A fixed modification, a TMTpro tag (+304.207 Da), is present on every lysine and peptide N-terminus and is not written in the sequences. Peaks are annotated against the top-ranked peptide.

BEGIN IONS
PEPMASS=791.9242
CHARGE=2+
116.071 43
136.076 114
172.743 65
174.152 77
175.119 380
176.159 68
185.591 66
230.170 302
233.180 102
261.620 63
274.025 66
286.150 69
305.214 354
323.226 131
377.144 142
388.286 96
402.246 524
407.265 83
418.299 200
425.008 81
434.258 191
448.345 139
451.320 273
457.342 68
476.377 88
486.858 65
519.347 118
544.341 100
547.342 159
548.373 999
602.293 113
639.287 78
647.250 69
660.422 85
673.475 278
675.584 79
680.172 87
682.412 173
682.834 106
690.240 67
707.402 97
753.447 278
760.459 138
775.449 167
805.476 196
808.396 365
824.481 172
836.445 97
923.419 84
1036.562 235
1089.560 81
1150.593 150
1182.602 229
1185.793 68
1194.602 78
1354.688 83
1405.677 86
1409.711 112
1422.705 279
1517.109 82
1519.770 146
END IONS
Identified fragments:
mz,ion
402.246,y(3)
175.119,y(1)
808.396,y(6)
305.214,intact tag
434.258,b(1)
775.449,b(4)
547.342,b(2)
519.347,a(2)
136.076,immonium Y
660.422,b(3)
923.419,y(7)
286.150,y(2)-NH3
Suggested sequence: ELIDQYDVQR - secure
Monoisotopic mass: 1581.8323 Da | Precursor mass error: +1.0 ppm | Intensity explained: 27% | Backbone bonds with an ion: 6 of 9 | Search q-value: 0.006 | Observed mass: 1581.834 Da | Residues whose order the peaks leave open: Q5-D7, V8-Q9

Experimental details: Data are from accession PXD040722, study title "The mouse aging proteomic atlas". The sample under study is from Mus musculus. Sample conditions: strain: C57BL/6J; genotype: wild type; mixed in run: ages 6, 15, 24 and 30 months. Digested with trypsin. What were the spectra measured on? Orbitrap Fusion Lumos.